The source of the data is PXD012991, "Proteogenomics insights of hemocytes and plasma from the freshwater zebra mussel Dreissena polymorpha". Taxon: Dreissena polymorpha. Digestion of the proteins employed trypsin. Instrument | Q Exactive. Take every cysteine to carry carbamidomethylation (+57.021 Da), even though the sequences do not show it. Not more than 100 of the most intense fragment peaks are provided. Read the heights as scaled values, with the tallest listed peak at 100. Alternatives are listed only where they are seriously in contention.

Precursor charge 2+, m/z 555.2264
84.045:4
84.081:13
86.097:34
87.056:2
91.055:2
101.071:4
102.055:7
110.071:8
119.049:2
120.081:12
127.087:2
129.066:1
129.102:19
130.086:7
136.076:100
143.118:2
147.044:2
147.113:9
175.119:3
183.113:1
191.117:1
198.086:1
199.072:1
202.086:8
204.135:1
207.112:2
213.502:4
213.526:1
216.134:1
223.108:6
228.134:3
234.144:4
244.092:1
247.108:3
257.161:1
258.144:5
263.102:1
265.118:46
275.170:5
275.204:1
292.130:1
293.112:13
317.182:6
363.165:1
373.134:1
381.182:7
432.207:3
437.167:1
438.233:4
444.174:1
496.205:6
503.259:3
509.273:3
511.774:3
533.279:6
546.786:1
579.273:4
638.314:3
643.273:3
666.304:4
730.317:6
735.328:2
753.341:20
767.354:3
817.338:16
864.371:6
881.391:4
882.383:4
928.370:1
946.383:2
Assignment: YESSFDM[Oxidation]SK
Confidence: high, 99%
Modified residues: oxidation on M7 | Chemical formula: C47H68N10O19S | Theoretical neutral mass: 1108.4383 Da | Precursor error: -0.0 ppm | Matched intensity: 68% | Cleavages seen: 8 of 8 | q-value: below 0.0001 | Observed mass: 1108.438 Da | Order taken from the database: none
Peak identities: imm. E-H2O (84.05); imm. K-NH3 (84.08); imm. E (102.06); imm. F (120.08); y1-H2O (129.10); y1-NH3 (130.09); imm. Y (136.08); y1 (147.11); y2-H2O (216.13); y2 (234.14); int. FD (263.10); a2 (265.12); b2 (293.11); y3-CH4SO (317.18); y3-H2O (363.17); y3 (381.18); y4-CH4SO (432.21); int. SSFD (437.17); y4 (496.21); y5-CH4SO (579.27); y5 (643.27); y6-CH4SO (666.30); y6 (730.32); y7-CH4SO (753.34); y7 (817.34); y8-CH4SO (882.38); y8-H2O (928.37); y8 (946.38)